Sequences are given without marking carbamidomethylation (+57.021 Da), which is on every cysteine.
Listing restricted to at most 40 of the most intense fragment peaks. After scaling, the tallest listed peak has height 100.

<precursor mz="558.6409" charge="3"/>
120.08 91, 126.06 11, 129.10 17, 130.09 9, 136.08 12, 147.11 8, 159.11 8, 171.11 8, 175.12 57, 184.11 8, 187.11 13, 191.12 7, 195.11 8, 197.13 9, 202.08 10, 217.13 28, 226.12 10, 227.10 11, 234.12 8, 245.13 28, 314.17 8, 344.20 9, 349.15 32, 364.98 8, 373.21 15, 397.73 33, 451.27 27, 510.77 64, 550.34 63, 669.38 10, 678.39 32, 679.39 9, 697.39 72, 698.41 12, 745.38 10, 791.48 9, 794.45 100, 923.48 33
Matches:
#1 VSNFLFATPFVYLR 0.90
Mods: none
Molecular formula: C83H120N18O19
Precursor error: +1.9 ppm
Intensity explained: 64%
Cleavages seen: 6 of 13
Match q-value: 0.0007
Protein: HAD superfamily (Subfamily IG) hydrolase, 5'-nucleotidase (MXAN_7091, Q1CWL9)
Species: Myxococcus xanthus
Ion assignments:
ion	m/z
Imm-F	120.08
Imm-Y	136.08
a2	159.11
y1	175.12
b2	187.11
int(SN)	202.08
int(PF-28)	217.13
int(PF)	245.13
int(PFV)	344.20
int(SNF)	349.15
y6^2+	397.73
y3	451.27
y4	550.34
y5	697.39
y6	794.45

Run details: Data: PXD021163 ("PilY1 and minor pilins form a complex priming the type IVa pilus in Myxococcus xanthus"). In terms of species, the sample is from Myxococcus xanthus DK 1622. Experimental condition: strain: DK1622 derivative. Peptides were produced with trypsin as the protease. Mass spectrometer: Q Exactive.